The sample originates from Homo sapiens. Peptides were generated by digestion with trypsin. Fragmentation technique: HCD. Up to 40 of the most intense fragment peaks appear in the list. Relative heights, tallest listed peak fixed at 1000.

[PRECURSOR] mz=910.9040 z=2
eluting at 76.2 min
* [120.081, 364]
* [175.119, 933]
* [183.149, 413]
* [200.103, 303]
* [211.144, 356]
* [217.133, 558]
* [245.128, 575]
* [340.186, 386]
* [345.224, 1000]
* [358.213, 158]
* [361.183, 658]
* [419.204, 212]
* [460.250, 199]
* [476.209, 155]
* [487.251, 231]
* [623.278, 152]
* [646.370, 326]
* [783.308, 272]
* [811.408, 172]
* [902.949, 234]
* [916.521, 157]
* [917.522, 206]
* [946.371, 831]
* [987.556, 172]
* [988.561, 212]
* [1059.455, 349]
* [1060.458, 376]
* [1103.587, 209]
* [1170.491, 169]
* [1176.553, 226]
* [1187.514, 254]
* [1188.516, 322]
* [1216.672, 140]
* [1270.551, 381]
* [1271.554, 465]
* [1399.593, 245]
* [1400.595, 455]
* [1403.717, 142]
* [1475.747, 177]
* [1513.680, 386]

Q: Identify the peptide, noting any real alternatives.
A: FPLEM[+15.9949]QIYC[+57.0215]FDADR
Estimated probability: 99%
Could also be: n/a

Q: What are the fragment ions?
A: y1+ (175.119), y7+ (946.371), y3+ (361.183), b2+ (245.128), a2+ (217.133), y10-CH4SO+ isotope (1271.554), PL-CO internal (183.149), PLE internal (340.186), y10-CH4SO+ (1270.551), y8+ isotope (1060.458), Imm-F (120.081), PL internal (211.144), y8+ (1059.455), y9+ isotope (1188.516), y6+ (783.308), y9+ (1187.514), y11-CH4SO+ (1399.593), b4+ (487.251), y9-NH3+ (1170.491), b3+ (358.213), y4+ (476.209), y5+ (623.278)

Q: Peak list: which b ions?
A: b2, b3 and b4.

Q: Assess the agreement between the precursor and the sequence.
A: The calculated m/z comes out at 910.9027, for an error of +1.4 ppm.

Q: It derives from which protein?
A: Receptor-type tyrosine-protein phosphatase zeta (PTPRZ1, P23471), residues 149 to 162.

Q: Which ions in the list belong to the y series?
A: y1, y3, y4, y5, y6, y7, y8 and y9.